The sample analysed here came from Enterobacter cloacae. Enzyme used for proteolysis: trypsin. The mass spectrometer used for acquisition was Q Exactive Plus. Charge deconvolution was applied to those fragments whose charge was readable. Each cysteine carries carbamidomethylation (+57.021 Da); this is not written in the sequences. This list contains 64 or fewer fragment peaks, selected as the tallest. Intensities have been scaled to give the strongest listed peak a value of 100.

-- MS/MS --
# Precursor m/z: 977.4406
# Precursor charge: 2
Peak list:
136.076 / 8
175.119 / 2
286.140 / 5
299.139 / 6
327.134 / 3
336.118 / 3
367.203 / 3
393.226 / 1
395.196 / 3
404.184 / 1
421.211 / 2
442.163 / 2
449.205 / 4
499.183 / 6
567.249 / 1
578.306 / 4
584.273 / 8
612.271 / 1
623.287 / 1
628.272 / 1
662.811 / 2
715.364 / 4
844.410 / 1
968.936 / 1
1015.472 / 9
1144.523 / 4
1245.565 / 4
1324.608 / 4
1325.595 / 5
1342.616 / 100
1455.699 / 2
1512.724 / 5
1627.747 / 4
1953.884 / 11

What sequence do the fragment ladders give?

Converting the precursor at m/z 977.4406 (2+) to neutral mass gives 1952.867 Da.

Here is the y series, read from the C-terminus and starting from water plus a proton (19.018):
y1 175.119: +156.101 = R
y3 393.226: +218.107 = possibly A + F
y5 578.306: +185.080 = possibly A + N, or G + Q
y6 715.364: +137.058 = H
y7 844.410: +129.046 = E
y9 1015.472: +171.062 = possibly G + N
y10 1144.523: +129.051 = E
y11 1245.565: +101.042 = T
y12 1342.616: +97.051 = P
y13 1455.699: +113.083 = L/I
y14 1512.724: +57.025 = G
y15 1627.747: +115.023 = D
Gap between the last y ion and the whole peptide (MH+): 326.13 = maybe Y + Y

For the b series, read from the N-terminus and start from a proton (1.007):
b2 327.134: +326.127 = maybe Y + Y
b3 442.163: +115.029 = D
b4 499.183: +57.020 = G
b5 612.271: +113.088 = L/I

Combined: <326.127>DGLPTE<171.062>EH<185.080><218.107>R. These steps give only the mass of each gap. L is written for L/I.

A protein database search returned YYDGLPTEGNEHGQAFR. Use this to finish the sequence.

YY accounts for the 326.127 gap (calc. 326.127).
GN accounts for the 171.062 gap (calc. 171.064).
GQ accounts for the 185.080 gap (calc. 185.080).
AF accounts for the 218.107 gap (calc. 218.106).
Total: 1952.865 Da calculated, 1952.867 Da from the precursor.

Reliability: very strong
Peak labels:
  175.119 y1 +R
  393.226 y3 +AF
  578.306 y5 +GQ
  715.364 y6 +H
  844.410 y7 +E
  1015.472 y9 +GN
  1144.523 y10 +E
  1245.565 y11 +T
  623.287 y11++
  1342.616 y12 +P
  1455.699 y13 +L
  1512.724 y14 +G
  1627.747 y15 +D
  327.134 b2 +YY
  442.163 b3 +D
  499.183 b4 +G
  612.271 b5 +L
  1324.608 y12-H2O
  1325.595 y12-NH3
  662.811 y12-H2O++
  299.139 a2
  584.273 a5
  968.936 parent-NH3++
  1953.884 parent
  286.140 int DGL
  336.118 int YDG
  449.205 int YDGL
  136.076 immonium Y